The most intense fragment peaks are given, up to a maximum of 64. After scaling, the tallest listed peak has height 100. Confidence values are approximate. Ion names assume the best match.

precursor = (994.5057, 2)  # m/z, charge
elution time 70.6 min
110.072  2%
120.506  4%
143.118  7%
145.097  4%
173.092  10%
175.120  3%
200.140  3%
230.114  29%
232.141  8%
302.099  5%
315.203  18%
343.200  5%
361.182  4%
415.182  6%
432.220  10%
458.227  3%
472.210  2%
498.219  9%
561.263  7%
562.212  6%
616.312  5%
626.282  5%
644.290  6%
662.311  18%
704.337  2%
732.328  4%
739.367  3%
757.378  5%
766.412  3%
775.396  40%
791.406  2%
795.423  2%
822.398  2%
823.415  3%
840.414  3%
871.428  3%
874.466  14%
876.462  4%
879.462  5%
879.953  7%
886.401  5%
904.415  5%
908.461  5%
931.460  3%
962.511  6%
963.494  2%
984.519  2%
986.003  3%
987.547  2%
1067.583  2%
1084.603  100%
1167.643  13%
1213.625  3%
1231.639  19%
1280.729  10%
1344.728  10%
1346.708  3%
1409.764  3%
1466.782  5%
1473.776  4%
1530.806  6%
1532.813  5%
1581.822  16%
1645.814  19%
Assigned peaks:
mz,ion
175.120,y1 +R
232.141,y2 +G
361.182,y3 +E
432.220,y4 +A
561.263,y5 +E
662.311,y6 +T
775.396,y7 +L
874.466,y8 +V
987.547,y9 +L
1084.603,y10 +P
1231.639,y11 +M(+15.99)
1344.728,y12 +L
1473.776,y13 +E
1530.806,y14 +G
1645.814,y15 +N(+0.98)
823.415,y15++
879.953,y16++ +I
908.461,y17++ +G
173.092,b2 +TA
230.114,b3 +G
343.200,b4 +I
458.227,b5 +N(+0.98)
644.290,b7 +GE
757.378,b8 +L
904.415,b9 +M(+15.99)
1213.625,b12 +PLV
1067.583,y10-NH3
1167.643,y11-CH4SO
1280.729,y12-CH4SO
1409.764,y13-CH4SO
1466.782,y14-CH4SO
1581.822,y15-CH4SO
871.428,y16-NH3++
876.462,y17-CH4SO++
498.219,b6-NH3
626.282,b7-H2O
739.367,b8-H2O
840.414,b9-CH4SO
886.401,b9-H2O
145.097,a2
315.203,a4
962.511,prec-CH4SO++
986.003,prec-NH3++
302.099,internal N(+0.98)GE
415.182,internal IN(+0.98)GE
Best match: TAGIN(+0.98)GELM(+15.99)PLVLTEAEGR, probability 0.99
Modified residues: deamidation on N5 and oxidation on M9
Chemical formula: C84H142N22O31S
Calculated monoisotopic mass: 1986.9932 Da
Precursor mass error: +1.8 ppm
Share of listed intensity explained: 88%
Backbone bonds with an ion: 17 of 18
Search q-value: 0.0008
Order taken from the database: T1-A2

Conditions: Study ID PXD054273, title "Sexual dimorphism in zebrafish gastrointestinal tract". Species sampled: Danio rerio. Proteolytic enzyme: trypsin. For these measurements the instrument was Q Exactive HF and fragmentation was done by HCD.